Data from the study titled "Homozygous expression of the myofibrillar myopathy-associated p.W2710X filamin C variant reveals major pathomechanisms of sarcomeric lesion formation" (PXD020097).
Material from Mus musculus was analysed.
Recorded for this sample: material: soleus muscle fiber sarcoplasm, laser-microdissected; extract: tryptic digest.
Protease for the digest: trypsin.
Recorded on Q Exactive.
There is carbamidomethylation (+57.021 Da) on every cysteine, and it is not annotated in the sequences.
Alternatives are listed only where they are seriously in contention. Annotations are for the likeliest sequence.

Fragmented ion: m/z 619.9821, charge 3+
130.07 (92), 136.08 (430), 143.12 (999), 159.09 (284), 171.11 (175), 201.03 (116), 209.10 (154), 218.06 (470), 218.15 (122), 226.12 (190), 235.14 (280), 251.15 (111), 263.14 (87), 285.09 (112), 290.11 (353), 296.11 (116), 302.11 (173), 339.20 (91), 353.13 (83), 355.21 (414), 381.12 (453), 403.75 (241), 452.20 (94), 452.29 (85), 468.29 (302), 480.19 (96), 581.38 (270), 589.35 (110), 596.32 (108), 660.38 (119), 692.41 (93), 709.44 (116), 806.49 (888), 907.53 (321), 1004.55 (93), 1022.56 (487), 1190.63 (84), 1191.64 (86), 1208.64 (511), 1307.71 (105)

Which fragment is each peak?
136.08 is Imm-Y; 143.12 is a2; 159.09 is Imm-W; 171.11 is b2; 209.10 is internal HA; 218.06 is internal GC; 218.15 is y2; 226.12 is internal PQ; 235.14 is internal YV-CO; 251.15 is internal LH; 263.14 is internal YV; 302.11 is internal WD; 339.20 is internal PQI; 355.21 is y3; 381.12 is internal GCY; 403.75 is y7^2+; 452.29 is internal PQIL; 468.29 is y4; 480.19 is internal GCYV; 581.38 is y5; 589.35 is internal PQILH; 596.32 is y10-NH3^2+; 660.38 is internal PQILHA; 692.41 is y6-NH3; 709.44 is y6; 806.49 is y7; 907.53 is y8; 1004.55 is y9-H2O; 1022.56 is y9; 1190.63 is y10-H2O; 1191.64 is y10-H2O isotope; 1208.64 is y10; 1307.71 is y11

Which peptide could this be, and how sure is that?
GIGCYVWDTPQILHAK
Est. probability: 99%
Close rivals: none close

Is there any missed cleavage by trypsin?
Count: 0.

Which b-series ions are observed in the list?
b2.

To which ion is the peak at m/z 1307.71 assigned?
The identity of the m/z 1307.71 peak is y11: the last 11 residues (VWDTPQILHAK), charge 1+.

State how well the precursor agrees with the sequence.
The mass error is +0.1 ppm, as the calculated m/z is 619.9821.